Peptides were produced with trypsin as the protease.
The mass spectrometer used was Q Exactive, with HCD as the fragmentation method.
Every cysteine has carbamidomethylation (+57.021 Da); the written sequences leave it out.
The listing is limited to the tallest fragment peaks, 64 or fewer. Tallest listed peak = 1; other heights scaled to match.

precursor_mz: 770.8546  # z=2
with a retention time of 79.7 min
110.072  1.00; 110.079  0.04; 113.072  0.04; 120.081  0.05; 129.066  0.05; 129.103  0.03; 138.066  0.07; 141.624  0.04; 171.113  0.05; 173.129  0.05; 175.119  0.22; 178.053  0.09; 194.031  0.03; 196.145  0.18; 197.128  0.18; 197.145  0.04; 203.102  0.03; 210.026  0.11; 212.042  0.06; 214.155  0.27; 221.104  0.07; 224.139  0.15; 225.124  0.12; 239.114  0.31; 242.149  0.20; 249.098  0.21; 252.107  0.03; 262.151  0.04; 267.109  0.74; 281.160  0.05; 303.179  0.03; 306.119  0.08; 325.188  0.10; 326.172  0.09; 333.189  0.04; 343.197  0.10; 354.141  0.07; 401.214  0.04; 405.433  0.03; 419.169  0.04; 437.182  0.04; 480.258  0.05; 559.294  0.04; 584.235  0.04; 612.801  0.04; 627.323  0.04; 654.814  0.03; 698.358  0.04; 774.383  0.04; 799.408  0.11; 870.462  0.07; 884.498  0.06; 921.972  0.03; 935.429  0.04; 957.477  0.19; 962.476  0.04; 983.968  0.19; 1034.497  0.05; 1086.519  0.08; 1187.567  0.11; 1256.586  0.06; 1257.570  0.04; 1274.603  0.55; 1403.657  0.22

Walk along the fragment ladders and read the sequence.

Precursor m/z 770.8546 at 2+ works out to 1539.695 Da neutral mass.

The y-ion series, read from the C-terminus, with a start of 19.018 (water plus a proton):
y1 175.119: +156.101 = R
y2 262.151: +87.032 = S
y3 333.189: +71.038 = A
y4 480.258: +147.069 = F
y5 627.323: +147.065 = F
y6 698.358: +71.035 = A
y7 799.408: +101.050 = T
y9 957.477: +158.069 = a gap that may be A + S, or G + T (this step gives no order)
y10 1086.519: +129.042 = E
y11 1187.567: +101.048 = T
y12 1274.603: +87.036 = S
y13 1403.657: +129.054 = E
Gap between the last y ion and the whole peptide (MH+): 137.04 = H

From the N-terminus, the b series, with one proton (1.007) as its origin:
b2 267.109: +266.102 = a gap that may be E + H (this step gives no order)
b3 354.141: +87.032 = S
b5 584.235: +230.094 = a gap that may be E + T, or M + V (this step gives no order)

The steps fix HESTE[158.069]TAFFASR, where a mass stands for residues that they leave open.

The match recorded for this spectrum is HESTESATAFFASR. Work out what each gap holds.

158.069: SA, 158.069 by calculation
Its calculated mass is 1539.695 Da, and the precursor gives 1539.695.

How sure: 99%
Assigned peaks:
- imm H, 110.072
- b2, 267.109
- y12, 1274.603
- a2, 239.114
- y1, 175.119
- y13, 1403.657
- b2-H2O, 249.098
- y9, 957.477
- y7, 799.408
- y11, 1187.567
- y10, 1086.519
- b3, 354.141
- y12-H2O, 1256.586
- imm F, 120.081
- y4, 480.258
- b4-H2O, 437.182
- y2, 262.151
- y12-NH3, 1257.570
- y6, 698.358
- y5, 627.323
- b5, 584.235
- y3, 333.189